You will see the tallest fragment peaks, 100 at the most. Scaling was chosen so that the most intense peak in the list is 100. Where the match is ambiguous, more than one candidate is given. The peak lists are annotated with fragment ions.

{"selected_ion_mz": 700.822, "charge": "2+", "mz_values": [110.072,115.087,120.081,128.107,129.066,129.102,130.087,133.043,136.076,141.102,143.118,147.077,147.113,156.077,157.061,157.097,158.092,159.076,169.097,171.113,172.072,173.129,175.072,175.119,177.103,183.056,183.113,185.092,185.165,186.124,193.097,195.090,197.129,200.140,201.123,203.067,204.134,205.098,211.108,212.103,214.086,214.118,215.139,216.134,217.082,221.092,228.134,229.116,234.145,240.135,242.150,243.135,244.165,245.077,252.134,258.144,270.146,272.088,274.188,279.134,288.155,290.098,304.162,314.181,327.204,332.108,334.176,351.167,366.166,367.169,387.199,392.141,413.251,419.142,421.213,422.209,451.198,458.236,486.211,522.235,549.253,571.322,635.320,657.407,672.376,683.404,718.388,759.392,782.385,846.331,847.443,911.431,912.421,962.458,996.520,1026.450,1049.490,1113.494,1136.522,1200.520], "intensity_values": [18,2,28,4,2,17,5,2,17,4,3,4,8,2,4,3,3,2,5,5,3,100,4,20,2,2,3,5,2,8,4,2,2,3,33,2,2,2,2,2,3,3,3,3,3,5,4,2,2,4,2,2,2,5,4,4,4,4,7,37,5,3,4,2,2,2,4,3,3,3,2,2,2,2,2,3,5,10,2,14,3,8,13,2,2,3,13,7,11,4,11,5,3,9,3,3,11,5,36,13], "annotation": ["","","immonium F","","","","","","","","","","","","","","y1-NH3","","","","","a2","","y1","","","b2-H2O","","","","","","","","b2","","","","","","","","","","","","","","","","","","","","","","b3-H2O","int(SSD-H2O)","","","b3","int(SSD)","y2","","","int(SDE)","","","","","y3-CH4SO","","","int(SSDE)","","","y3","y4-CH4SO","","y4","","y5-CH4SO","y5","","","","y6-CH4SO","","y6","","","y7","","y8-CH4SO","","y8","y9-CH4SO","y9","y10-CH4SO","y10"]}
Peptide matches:
#1 SISSDEFLAM[Oxidation]ER 99%
Modifications: oxidation on M10 | Molecular formula: C58H93N15O23S | Calculated mass: 1399.6289 Da | Backbone bonds with an ion: 10 of 11 | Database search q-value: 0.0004 | Precursor neutral mass: 1399.629 Da | Order not fixed by the main ion series: S1-I2

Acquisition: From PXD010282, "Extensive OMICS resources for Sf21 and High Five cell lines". Species listed for the study: Spodoptera frugiperda and Trichoplusia ni. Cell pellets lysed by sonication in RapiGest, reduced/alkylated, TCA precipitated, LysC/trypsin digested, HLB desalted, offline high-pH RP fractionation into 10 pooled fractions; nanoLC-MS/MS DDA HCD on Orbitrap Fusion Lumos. Recorded for this sample: strain: Sf21; material: cells; extract: tryptic peptides, high pH reversed-phase prefractionated; method: MaxQuant Andromeda peak list, HCD FTMS. Proteolysis was carried out with trypsin. Multiply charged fragments may be listed at their singly charged m/z, since the data were charge-deconvoluted.